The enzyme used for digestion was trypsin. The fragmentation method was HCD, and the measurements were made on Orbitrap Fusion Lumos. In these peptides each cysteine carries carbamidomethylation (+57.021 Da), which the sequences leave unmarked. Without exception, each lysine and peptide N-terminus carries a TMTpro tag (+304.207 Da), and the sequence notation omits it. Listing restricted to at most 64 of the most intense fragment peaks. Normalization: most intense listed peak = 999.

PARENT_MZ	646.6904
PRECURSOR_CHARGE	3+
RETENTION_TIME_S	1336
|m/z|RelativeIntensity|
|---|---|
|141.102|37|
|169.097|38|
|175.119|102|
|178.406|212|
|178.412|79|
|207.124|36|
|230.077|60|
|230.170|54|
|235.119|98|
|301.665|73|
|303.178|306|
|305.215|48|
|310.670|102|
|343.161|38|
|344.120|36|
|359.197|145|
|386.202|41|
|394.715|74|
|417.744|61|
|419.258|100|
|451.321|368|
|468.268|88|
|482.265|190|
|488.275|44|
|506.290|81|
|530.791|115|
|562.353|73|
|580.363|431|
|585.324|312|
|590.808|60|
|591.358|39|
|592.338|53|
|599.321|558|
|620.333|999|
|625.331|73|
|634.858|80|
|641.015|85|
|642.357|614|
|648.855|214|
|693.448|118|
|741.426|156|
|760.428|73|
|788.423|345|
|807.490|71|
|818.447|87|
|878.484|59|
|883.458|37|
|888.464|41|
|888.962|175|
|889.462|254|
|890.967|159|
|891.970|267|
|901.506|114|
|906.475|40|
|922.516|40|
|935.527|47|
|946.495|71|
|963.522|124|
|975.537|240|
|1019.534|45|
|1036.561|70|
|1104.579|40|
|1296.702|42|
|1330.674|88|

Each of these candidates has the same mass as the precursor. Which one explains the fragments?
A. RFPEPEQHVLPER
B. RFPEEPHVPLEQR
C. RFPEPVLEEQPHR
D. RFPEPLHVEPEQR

The answer is B.

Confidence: 0.99
Assigned peaks: [(175.119, "y1"), (303.178, "y2"), (305.215, "cleaved tag"), (417.744, "b4^2"), (482.265, "b5^2"), (488.275, "y8^2"), (530.791, "b6^2"), (590.808, "b7-NH3^2"), (591.358, "b2-NH3"), (599.321, "b7^2"), (625.331, "y5-NH3"), (641.015, "prec-NH3^3"), (642.357, "y5"), (648.855, "b8^2"), (741.426, "y6"), (818.447, "b11^2"), (878.484, "y7"), (935.527, "a5"), (946.495, "b5-NH3"), (963.522, "b5"), (975.537, "y8"), (1104.579, "y9"), (1296.702, "b8"), (1330.674, "y11")]